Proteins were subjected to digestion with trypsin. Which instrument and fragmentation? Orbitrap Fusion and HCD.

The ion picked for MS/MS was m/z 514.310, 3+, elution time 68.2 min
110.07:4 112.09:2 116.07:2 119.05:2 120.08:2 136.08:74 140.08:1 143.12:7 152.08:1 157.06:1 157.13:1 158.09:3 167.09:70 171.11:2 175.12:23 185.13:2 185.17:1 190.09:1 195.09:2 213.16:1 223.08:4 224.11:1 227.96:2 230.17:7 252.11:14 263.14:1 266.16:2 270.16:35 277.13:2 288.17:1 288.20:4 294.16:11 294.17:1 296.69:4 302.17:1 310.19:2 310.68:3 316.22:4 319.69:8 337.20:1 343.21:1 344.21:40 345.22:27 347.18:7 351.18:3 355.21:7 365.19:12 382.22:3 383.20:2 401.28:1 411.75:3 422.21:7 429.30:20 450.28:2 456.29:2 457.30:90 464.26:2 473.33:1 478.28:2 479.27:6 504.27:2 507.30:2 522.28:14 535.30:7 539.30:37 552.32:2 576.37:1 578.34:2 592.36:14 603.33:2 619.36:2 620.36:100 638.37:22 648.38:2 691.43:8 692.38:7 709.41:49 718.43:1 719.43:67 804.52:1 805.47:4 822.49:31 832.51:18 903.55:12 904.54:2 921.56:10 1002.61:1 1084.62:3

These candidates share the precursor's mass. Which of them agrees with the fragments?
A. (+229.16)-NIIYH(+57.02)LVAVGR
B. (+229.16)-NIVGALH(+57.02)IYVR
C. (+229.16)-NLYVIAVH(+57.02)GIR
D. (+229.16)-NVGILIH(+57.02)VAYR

C fits best.

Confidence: 0.90
Annotated peaks:
110.07	Imm-H
112.09	Imm-R-NH3
136.08	Imm-Y
143.12	internal-AV-CO
157.13	internal-IA-CO
158.09	y1-NH3
171.11	internal-AV
175.12	y1
185.13	internal-IA
185.17	internal-VI-CO
213.16	internal-VI
224.11	internal-H(+57.02)G-CO
230.17	cleaved tag
252.11	internal-H(+57.02)G
263.14	internal-YV
266.16	internal-VH(+57.02)-CO
270.16	y4²⁺
288.20	y2
294.16	internal-VH(+57.02)
316.22	a1
319.69	y5²⁺
344.21	b1
345.22	y3
351.18	internal-VH(+57.02)G
355.21	y6²⁺
365.19	internal-AVH(+57.02)
411.75	y7²⁺
422.21	internal-AVH(+57.02)G
429.30	a2
457.30	b2
464.26	internal-VH(+57.02)GI
478.28	internal-IAVH(+57.02)
522.28	y4-NH3
539.30	y4
592.36	a3
603.33	b3-NH3
620.36	b3
638.37	y5
691.43	a4
692.38	y6-NH3
709.41	y6
719.43	b4
804.52	a5
805.47	y7-NH3
822.49	y7
832.51	b5
903.55	b6
904.54	y8-NH3
921.56	y8
1002.61	b7
1084.62	y9